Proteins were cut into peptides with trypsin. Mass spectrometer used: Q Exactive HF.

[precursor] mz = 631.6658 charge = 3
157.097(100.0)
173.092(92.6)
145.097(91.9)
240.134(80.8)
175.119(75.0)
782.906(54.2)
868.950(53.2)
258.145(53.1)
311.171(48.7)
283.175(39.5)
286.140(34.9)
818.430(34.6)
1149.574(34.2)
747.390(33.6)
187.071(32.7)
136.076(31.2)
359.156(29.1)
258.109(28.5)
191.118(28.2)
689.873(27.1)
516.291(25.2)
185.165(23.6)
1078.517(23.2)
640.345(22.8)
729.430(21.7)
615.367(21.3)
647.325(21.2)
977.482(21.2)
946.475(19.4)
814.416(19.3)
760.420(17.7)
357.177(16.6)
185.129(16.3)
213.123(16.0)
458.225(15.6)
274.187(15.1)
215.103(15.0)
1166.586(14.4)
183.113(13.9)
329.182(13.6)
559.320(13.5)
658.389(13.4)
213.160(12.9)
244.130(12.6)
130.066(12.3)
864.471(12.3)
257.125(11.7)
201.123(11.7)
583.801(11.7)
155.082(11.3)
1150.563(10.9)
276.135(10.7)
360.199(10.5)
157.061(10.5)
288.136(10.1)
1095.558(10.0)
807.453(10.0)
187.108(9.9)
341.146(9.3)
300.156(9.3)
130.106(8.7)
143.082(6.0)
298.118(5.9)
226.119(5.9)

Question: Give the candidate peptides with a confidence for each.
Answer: GVTAADVIATYSEGNLRR [99%]

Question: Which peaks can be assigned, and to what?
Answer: 136.076: immonium Y | 143.082: internal AA | 145.097: internal TA-CO | 155.082: internal TA-H2O | 157.097: b2 | 173.092: internal TA | 175.119: y1 | 183.113: internal VT-H2O | 185.129: internal IA | 185.165: internal VI-CO | 187.071: internal AD | 187.108: internal DV-CO | 201.123: internal VT | 213.160: internal VI | 215.103: internal DV | 226.119: internal TAA-H2O | 240.134: b3-H2O | 244.130: internal TAA | 258.109: internal AAD | 258.145: b3 | 286.140: internal ADV | 311.171: b4-H2O | 329.182: b4 | 357.177: internal AADV | 359.156: internal TAAD | 583.801: y10^2 | 615.367: y5 | 640.345: y11^2 | 689.873: y12^2 | 747.390: y13^2 | 782.906: y14^2 | 814.416: y7-NH3 | 818.430: y15^2 | 868.950: y16^2 | 977.482: y8-NH3 | 1078.517: y9-NH3 | 1095.558: y9 | 1149.574: b12 | 1166.586: y10